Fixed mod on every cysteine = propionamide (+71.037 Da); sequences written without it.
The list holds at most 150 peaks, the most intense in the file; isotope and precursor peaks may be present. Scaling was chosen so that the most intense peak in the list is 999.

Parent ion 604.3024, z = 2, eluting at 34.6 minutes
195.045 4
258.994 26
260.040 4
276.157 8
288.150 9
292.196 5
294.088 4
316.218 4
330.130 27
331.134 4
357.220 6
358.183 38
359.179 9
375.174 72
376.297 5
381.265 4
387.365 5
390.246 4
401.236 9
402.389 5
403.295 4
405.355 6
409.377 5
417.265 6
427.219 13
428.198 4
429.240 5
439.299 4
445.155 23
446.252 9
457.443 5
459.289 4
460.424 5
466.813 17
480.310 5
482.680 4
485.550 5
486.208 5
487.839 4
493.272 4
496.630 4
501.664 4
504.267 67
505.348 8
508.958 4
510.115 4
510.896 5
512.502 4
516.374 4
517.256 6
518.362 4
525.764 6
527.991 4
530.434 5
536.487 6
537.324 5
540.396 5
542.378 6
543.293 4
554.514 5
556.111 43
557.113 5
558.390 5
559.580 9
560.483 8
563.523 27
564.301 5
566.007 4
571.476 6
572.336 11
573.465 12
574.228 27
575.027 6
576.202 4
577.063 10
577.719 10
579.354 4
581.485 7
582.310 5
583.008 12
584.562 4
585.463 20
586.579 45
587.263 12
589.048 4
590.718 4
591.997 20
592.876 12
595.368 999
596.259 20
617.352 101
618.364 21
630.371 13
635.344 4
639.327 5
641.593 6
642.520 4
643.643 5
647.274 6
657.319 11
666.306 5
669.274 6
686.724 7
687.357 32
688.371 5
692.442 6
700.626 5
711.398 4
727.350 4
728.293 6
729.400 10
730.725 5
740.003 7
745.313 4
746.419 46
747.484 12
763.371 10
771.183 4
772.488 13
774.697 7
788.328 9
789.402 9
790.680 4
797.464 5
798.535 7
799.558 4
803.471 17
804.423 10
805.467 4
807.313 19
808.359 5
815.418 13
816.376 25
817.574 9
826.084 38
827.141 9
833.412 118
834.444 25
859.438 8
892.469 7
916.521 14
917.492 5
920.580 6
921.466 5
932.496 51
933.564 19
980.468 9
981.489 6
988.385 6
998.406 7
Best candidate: QM[Oxidation]VSELESLR
Est. probability: 0.99
Modifications: oxidation on M2; Mass error: -1.0 ppm; Matched intensity: 21%; Backbone bonds with an ion: 5 of 9; Neutral mass: 1206.590 Da
Annotated peaks:
357.220 → y3-H2O
375.174 → b3
445.155 → b4-NH3
504.267 → y4
574.228 → b5-NH3
617.352 → y5
618.364 → y5 13C
729.400 → y6-NH3
746.419 → y6
815.418 → y7-H2O
816.376 → b7-NH3
833.412 → y7
932.496 → y8

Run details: Protease: trypsin. Recorded with CID fragmentation (instrument: LTQ Orbitrap Velos).